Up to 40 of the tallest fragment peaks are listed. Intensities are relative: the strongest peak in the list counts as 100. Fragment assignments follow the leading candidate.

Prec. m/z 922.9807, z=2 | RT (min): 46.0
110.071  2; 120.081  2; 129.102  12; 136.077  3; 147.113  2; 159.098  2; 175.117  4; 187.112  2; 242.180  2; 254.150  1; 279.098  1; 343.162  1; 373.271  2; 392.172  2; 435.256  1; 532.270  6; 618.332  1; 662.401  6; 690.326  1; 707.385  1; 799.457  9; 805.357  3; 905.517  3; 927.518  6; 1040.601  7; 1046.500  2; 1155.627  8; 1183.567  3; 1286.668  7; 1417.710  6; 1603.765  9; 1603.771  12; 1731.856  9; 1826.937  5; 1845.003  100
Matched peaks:
175.117 → y1 +R
662.401 → y6
799.457 → y7 +H
927.518 → y8 +Q
1040.601 → y9 +L
1155.627 → y10 +D
1286.668 → y11 +M
1417.710 → y12 +M
1603.771 → y14 +GE
1731.856 → y15 +K
690.326 → b6
805.357 → b7 +D
1046.500 → b9 +LQ
1183.567 → b10 +H
110.071 → immonium H
120.081 → immonium F
ID: LKGEMMDLQHGGLFLR
Confidence in the match: 0.99
Mods: none | Formula: C81H133N23O22S2 | Mass error: +1.7 ppm | Cleavages seen: 10 of 15 | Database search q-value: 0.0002 | Order not shown by the fragments: G3-E4, G11-L15

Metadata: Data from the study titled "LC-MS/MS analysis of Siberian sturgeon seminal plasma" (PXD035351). Sample species: Acipenser baerii. Digested with trypsin. Instrument | Orbitrap Exploris 480.